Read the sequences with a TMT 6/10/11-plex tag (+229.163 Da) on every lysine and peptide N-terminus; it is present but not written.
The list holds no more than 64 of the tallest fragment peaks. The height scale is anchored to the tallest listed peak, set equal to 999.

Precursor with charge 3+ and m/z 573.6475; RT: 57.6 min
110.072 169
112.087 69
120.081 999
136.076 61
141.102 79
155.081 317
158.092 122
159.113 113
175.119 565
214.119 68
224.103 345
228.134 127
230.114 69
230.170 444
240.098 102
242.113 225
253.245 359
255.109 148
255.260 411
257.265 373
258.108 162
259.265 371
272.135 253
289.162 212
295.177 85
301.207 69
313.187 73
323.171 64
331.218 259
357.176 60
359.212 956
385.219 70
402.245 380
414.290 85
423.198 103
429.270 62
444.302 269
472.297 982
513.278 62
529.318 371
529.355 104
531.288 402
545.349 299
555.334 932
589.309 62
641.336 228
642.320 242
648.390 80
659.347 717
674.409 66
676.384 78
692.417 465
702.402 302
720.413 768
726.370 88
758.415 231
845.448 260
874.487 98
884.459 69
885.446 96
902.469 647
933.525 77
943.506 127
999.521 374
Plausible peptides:
1) ELTFPGSVQEINR | near certain
Elemental formula: C73[13C]4H124N19[15N]O24 | Monoisotopic mass: 1717.9202 Da | Precursor mass error: +0.3 ppm | Bonds covered: 11 of 12 | Protein: Convicilin (cvc, Q9M3X6) | Protein positions: 564-576 | Protein's organism: Pisum sativum | Order not shown by the fragments: T3-F4
Annotation:
imm(F) 120.081
b2 472.297
b1 359.212
b3-H2O 555.334
b4 720.413
y5 659.347
y8 902.469
y1 175.119
a4 692.417
intact tag 230.170
y4 531.288
y3 402.245
y9 999.521
internal-PGS-H2O 224.103
internal-PG 155.081
b4-H2O 702.402
a3 545.349
a2 444.302
y7 845.448
a1 331.218
y2-NH3 272.135
y5-NH3 642.320
y6 758.415
y5-H2O 641.336
internal-PGS 242.113
y2 289.162
internal-QE 258.108
internal-VQ 228.134
b7-H2O 943.506
y1-NH3 158.092
internal-QE-H2O 240.098
b6 874.487
y8-NH3 885.446
y3-NH3 385.219
y8-H2O 884.459
internal-QE-CO 230.114
imm(R-NH3) 112.087
y4-H2O 513.278
internal-VQE 357.176

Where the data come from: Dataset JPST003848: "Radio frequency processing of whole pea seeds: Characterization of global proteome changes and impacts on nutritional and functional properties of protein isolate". The specimen is from Lathyrus oleraceus subsp. oleraceus. Sample conditions: material: seed protein isolate. Peptides were generated by digestion with trypsin. Data were collected on Q Exactive.